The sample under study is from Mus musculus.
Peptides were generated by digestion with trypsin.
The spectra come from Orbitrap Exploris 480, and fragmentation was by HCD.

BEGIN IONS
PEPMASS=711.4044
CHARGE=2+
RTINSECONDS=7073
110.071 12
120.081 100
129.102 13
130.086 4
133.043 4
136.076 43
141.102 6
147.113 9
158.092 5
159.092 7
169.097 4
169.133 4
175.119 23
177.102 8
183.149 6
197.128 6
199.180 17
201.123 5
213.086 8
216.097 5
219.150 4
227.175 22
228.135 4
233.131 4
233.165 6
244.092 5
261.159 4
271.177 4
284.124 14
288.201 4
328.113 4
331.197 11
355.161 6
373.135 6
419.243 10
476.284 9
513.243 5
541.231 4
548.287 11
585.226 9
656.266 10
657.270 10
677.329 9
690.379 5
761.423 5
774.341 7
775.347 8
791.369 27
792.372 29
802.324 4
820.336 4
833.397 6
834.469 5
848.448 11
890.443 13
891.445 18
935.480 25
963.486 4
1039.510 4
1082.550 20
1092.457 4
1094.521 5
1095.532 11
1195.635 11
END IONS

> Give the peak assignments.
120.08: imm F | 935.48: y9 | 175.12: y1 | 227.18: b2 | 1082.55: y10 | 199.18: a2 | 1195.64: y11 | 848.45: y8 | 476.28: y4 | 690.38: y6 | 158.09: y1-NH3 | 761.42: y7 | 288.20: y2 | 271.18: y2-NH3

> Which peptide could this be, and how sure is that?
LLLFSSAVDTSIR
Conf.: firm, 99%
Probable co-eluting peptide: APDAWDYSQGFVNEEMIR, charge 3, m/z 709.98; its peaks: 169.10: b2 | 284.12: b3 | 355.16: b4 | 419.24: y3 | 548.29: y4 | 656.27: b6 | 677.33: y5 | 791.37: y6 | 890.44: y7